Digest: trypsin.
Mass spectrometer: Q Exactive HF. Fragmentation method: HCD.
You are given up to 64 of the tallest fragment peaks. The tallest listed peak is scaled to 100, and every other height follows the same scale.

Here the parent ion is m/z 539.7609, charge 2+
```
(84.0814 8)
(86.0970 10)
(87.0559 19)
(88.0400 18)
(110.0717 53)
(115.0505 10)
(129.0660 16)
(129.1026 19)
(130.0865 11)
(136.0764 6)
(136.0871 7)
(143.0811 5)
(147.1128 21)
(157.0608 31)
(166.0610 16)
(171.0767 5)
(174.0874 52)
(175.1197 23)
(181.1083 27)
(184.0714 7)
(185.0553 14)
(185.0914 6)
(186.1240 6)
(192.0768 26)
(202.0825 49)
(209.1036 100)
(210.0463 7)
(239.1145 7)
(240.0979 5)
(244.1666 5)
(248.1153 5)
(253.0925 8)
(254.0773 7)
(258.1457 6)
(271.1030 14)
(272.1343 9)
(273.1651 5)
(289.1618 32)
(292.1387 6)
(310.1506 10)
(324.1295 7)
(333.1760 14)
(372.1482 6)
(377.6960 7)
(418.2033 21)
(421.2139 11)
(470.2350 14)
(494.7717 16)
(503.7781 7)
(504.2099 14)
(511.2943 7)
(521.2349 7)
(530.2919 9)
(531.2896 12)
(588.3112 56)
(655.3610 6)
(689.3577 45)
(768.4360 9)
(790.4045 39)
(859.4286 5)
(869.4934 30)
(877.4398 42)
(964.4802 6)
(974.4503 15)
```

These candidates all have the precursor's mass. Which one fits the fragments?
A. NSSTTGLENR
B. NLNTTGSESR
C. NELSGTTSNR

Choice A, NSSTTGLENR. Series b and y, matched ions: 10 for A, 2 for B and 3 for C.

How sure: very strong, 99%
Assignments:
- imm. L/I, 86.0970
- a1, 87.0559
- a2, 174.0874
- y1, 175.1197
- b2-H2O, 184.0714
- b2-NH3, 185.0553
- b2, 202.0825
- b3-H2O, 271.1030
- y2-NH3, 272.1343
- y2, 289.1618
- b4-H2O, 372.1482
- y3, 418.2033
- y4, 531.2896
- y5, 588.3112
- y6, 689.3577
- y7, 790.4045
- y8-H2O, 859.4286
- y8, 877.4398
- y9, 964.4802